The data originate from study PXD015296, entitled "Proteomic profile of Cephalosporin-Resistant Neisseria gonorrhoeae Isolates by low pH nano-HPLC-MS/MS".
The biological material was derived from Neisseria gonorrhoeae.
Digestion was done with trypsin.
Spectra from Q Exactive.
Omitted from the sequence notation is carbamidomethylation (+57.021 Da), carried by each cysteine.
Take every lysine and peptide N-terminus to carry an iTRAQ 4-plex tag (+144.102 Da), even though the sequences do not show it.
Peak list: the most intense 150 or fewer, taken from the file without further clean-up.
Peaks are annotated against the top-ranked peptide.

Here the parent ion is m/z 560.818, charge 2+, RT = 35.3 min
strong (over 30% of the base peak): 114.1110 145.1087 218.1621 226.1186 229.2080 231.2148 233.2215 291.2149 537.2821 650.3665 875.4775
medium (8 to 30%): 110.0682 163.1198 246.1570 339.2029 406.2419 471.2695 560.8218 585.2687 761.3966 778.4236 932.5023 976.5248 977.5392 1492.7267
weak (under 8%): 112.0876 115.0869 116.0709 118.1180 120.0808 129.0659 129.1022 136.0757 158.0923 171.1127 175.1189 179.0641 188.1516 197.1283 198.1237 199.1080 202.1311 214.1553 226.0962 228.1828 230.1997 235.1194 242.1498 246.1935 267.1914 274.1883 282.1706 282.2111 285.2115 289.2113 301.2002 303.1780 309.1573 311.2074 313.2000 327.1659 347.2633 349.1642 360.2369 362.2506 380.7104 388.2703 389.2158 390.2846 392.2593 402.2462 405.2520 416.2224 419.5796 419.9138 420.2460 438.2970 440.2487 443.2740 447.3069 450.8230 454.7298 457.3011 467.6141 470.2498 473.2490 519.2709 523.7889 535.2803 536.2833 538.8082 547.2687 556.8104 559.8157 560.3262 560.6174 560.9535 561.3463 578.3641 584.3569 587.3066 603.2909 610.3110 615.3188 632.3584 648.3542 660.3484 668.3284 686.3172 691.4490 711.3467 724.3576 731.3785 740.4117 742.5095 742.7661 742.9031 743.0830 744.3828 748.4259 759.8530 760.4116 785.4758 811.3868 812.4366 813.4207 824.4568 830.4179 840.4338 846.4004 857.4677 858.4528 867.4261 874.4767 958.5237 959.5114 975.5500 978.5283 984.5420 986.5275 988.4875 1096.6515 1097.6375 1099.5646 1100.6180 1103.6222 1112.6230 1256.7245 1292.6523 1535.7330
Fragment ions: 875.4775 [y6]; 291.2149 [y1]; 114.1110 [reporter ion]; 218.1621 [a1]; 537.2821 [y3]; 650.3665 [y4]; 145.1087 [intact tag]; 226.1186 [internal PQ]; 406.2419 [y2]; 246.1570 [b1]; 761.3966 [y5-17]; 339.2029 [internal PQI]; 778.4236 [y5]; 471.2695 [b3]; 585.2687 [internal PQIMD]; 198.1237 [internal PQ-28]; 857.4677 [y6-18]; 760.4116 [y5-18]; 584.3569 [b4]; 443.2740 [a3]; 380.7104 [y5-18(2+)]; 214.1553 [internal QI-28]; 858.4528 [y6-17]; 242.1498 [internal QI]; 830.4179 [b6]; 274.1883 [y1-17]; 632.3584 [y4-18]; 519.2709 [y3-18]; 389.2158 [y2-17]
Potential peptides: {"TPQIMDK": "very high, 99%"}
PTMs: only the fixed ones; Monoisotopic mass: 1119.6202 Da; Cleavages seen: 6 of 6; Organism: Neisseria gonorrhoeae; Precursor neutral mass: 1119.621 Da; Order not shown by the fragments: none